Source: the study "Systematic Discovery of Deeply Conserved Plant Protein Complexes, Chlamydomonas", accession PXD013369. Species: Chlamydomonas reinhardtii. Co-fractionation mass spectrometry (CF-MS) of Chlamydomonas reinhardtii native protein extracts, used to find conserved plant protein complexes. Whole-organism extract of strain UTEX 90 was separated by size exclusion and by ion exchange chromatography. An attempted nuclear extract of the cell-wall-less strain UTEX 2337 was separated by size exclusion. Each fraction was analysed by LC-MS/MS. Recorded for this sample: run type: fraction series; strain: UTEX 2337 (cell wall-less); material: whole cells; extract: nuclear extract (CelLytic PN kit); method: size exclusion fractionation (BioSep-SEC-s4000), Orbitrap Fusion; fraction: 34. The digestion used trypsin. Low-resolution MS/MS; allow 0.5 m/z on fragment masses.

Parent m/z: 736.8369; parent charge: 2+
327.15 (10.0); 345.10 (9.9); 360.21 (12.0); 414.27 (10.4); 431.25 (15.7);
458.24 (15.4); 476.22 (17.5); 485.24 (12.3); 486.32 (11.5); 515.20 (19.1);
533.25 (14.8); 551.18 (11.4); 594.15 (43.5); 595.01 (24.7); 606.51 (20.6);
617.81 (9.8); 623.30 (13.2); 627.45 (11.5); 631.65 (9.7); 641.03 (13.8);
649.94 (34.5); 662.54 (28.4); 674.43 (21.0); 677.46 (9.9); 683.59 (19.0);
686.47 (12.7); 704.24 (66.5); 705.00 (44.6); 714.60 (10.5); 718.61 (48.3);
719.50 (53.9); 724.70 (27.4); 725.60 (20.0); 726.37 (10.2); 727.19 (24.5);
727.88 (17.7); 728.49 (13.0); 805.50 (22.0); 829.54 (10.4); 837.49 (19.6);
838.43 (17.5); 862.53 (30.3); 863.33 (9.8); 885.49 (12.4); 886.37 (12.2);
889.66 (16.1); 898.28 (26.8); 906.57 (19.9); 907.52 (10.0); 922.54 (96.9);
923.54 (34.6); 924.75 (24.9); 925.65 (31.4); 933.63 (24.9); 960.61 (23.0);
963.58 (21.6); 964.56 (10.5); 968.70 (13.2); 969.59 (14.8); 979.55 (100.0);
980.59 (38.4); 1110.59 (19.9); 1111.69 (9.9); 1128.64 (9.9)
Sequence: SSSTMGPPTYVM[Oxidation]AK
Est. probability: 99%
PTMs: oxidation on M12 | Matched intensity: 30% | Bond coverage: 6 of 13 | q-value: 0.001 | From protein: Pyrrolo-quinoline quinone repeat domain-containing protein (CHLRE_06g256350v5, A0A2K3DMC5) | Species: Chlamydomonas reinhardtii | Observed mass: 1471.659 Da
Fragment assignments: b4-H2O (345.10); b5-H2O (476.22); b6-H2O (533.25); b6 (551.18); y11 2+ (606.51); y5 (627.45); y12 2+ (649.94); precursor-H2O 2+ (727.88); y8 (922.54); y8 isotope (923.54); y9 (979.55); y9 isotope (980.59); y10 (1110.59); y10 isotope (1111.69)